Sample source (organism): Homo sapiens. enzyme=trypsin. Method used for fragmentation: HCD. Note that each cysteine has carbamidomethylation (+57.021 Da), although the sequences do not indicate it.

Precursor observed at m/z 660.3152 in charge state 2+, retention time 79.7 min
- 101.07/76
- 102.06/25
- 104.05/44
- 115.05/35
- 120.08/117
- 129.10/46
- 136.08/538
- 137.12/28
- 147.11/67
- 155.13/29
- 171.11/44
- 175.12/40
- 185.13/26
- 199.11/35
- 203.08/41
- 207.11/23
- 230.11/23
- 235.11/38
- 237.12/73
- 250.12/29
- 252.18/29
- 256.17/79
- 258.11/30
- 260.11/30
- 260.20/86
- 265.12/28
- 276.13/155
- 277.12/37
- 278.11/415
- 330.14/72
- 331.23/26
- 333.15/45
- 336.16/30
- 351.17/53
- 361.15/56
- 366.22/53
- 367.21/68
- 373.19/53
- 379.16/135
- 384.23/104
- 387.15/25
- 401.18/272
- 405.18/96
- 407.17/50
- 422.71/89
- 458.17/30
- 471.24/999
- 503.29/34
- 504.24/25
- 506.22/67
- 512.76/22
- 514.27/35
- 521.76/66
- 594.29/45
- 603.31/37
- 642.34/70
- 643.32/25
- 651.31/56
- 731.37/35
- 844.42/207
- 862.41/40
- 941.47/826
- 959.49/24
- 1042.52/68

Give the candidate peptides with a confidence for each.
1. [Carbamyl]-AYTPPEDLQSR: 99%

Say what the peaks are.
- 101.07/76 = Imm-Q
- 102.06/25 = Imm-E
- 104.05/44 = ?
- 115.05/35 = b1
- 120.08/117 = ?
- 129.10/46 = ?
- 136.08/538 = Imm-Y
- 137.12/28 = ?
- 147.11/67 = ?
- 155.13/29 = ?
- 171.11/44 = int TP-CO
- 175.12/40 = y1
- 185.13/26 = ?
- 199.11/35 = int TP
- 203.08/41 = ?
- 207.11/23 = ?
- 230.11/23 = ?
- 235.11/38 = ?
- 237.12/73 = int YT-CO
- 250.12/29 = a2
- 252.18/29 = ?
- 256.17/79 = ?
- 258.11/30 = ?
- 260.11/30 = b2-H2O
- 260.20/86 = ?
- 265.12/28 = int YT
- 276.13/155 = ?
- 277.12/37 = ?
- 278.11/415 = b2
- 330.14/72 = ?
- 331.23/26 = ?
- 333.15/45 = ?
- 336.16/30 = ?
- 351.17/53 = a3
- 361.15/56 = b3-H2O
- 366.22/53 = ?
- 367.21/68 = ?
- 373.19/53 = ?
- 379.16/135 = b3
- 384.23/104 = ?
- 387.15/25 = ?
- 401.18/272 = ?
- 405.18/96 = ?
- 407.17/50 = ?
- 422.71/89 = y7++
- 458.17/30 = ?
- 471.24/999 = y8++
- 503.29/34 = y4
- 504.24/25 = ?
- 506.22/67 = ?
- 512.76/22 = y9-H2O++
- 514.27/35 = ?
- 521.76/66 = y9++
- 594.29/45 = y10-H2O++
- 603.31/37 = ?
- 642.34/70 = ?
- 643.32/25 = ?
- 651.31/56 = precursor-H2O++
- 731.37/35 = ?
- 844.42/207 = y7
- 862.41/40 = ?
- 941.47/826 = y8
- 959.49/24 = ?
- 1042.52/68 = y9

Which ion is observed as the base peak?
The ion observed at m/z 471.24 is y8++. It represents the last 8 residues (PPEDLQSR), charge 2+.

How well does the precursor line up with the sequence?
Error +0.4 ppm vs. calculated m/z 660.3149.

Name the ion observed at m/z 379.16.
Peak at m/z 379.16, assigned b3: the first 3 residues (AYT), charge 1+.